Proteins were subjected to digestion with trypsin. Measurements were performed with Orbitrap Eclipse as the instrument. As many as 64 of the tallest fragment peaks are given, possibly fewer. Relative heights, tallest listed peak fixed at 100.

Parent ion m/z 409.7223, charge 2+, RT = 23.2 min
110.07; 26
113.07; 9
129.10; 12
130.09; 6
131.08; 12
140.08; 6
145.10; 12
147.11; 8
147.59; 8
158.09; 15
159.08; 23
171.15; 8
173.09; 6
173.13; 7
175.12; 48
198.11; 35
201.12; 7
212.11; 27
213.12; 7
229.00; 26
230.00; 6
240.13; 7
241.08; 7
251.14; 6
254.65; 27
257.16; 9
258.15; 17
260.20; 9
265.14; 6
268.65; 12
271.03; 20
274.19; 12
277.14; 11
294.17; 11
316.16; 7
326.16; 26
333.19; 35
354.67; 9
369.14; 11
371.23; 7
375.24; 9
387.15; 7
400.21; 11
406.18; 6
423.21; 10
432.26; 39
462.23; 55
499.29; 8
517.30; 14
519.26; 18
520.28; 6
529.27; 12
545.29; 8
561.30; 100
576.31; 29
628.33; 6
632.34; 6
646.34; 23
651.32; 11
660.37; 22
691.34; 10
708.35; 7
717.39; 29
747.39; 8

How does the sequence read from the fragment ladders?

Precursor record: m/z 409.7223 | charge 2+ | neutral mass 817.430 Da.

y series, C-terminal end first, starting from the mass of water plus a proton (19.018):
y1 175.12: +156.10 = R
y3 333.19: +158.07 = a gap consistent with A + S, or G + T
y4 462.23: +129.04 = E
y5 561.30: +99.07 = V
y6 660.37: +99.07 = V
y7 717.39: +57.02 = G
Subtract the last y ion from the whole peptide (MH+): 101.05 = T

b series, reading in from the N-terminus, initial value a proton (1.007):
b2 159.08: +158.07 = a gap consistent with A + S, or G + T
b3 258.15: +99.07 = V

Together the steps give TGVVE<158.07>R, with each open stretch written as its mass.

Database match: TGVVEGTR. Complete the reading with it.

Gap 158.07 -> GT (158.069)
Peptide mass: 817.429 Da (calculated).

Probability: 99%
Peak identities: 131.08 = a2; 158.09 = y1-NH3; 159.08 = b2; 175.12 = y1; 240.13 = b3-H2O; 258.15 = b3; 316.16 = y3-NH3; 333.19 = y3; 462.23 = y4; 561.30 = y5; 660.37 = y6; 717.39 = y7